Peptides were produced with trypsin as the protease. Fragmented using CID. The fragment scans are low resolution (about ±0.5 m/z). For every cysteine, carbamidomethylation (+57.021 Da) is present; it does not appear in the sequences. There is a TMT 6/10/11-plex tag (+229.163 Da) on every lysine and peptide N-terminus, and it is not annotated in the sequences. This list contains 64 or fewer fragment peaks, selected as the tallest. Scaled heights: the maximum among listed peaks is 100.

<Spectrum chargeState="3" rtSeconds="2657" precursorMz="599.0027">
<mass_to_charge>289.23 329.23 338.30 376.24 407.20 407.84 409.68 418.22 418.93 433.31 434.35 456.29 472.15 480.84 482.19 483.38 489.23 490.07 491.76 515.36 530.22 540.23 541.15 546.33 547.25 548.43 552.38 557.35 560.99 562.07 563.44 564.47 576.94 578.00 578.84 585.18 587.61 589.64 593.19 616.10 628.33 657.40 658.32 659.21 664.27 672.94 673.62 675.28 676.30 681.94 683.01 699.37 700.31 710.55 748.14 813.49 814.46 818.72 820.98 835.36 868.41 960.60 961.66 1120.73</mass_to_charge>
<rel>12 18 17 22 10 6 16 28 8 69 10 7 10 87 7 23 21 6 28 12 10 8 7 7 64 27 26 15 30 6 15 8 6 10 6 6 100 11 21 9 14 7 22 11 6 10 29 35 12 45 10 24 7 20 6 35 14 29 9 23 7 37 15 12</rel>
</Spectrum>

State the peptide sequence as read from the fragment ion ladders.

The precursor sits at m/z 599.0027 with charge 3+, so the neutral mass is 1793.986 Da.

y ladder, starting at 19.018 for water plus a proton, read from the C-terminus:
y1 376.24: +357.22 = K(+229.16)
y2 433.31: +57.07 = G
y3 547.25: +113.94 = N
y4 675.28: +128.03 = Q
y5 835.36: +160.08 = C(+57.02)
Beyond the last y ion, up to the whole peptide (MH+): 959.63 = an open gap

From a start of one proton (1.007), the b ions read from the N-terminal end:
b2 456.29: +455.28 = a gap, perhaps E + P, or L/I + L/I, after taking off the terminal +229.16
b3 557.35: +101.06 = T
b4 628.33: +70.98 = A
b5 699.37: +71.04 = A
b6 813.49: +114.12 = N
b7 960.60: +147.11 = F

Combined: <gap 455.28>TAANFCQNGK. These steps give only the mass of each gap.

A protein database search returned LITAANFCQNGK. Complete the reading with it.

(tmt)-LI accounts for the 455.28 gap (calc. 455.331).
Whole peptide: calculated 1793.986 Da, measured 1793.986.

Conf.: 0.99
Identified fragments: 338.30 y4^2, 376.24 y1, 407.20 b6^2, 418.22 y5^2, 433.31 y2, 434.35 y2 isotope, 456.29 b2, 480.84 b7^2, 491.76 y6^2, 530.22 y3-NH3, 547.25 y3, 548.43 y3 isotope, 557.35 b3, 560.99 b8^2, 593.19 precursor-H2O^3, 628.33 b4, 657.40 y4-H2O, 658.32 y4-NH3, 659.21 y4-NH3 isotope, 672.94 b10-H2O^2, 675.28 y4, 676.30 y4 isotope, 681.94 b10^2, 699.37 b5, 700.31 b5 isotope, 710.55 b11^2, 813.49 b6, 814.46 b6 isotope, 835.36 y5, 960.60 b7, 961.66 b7 isotope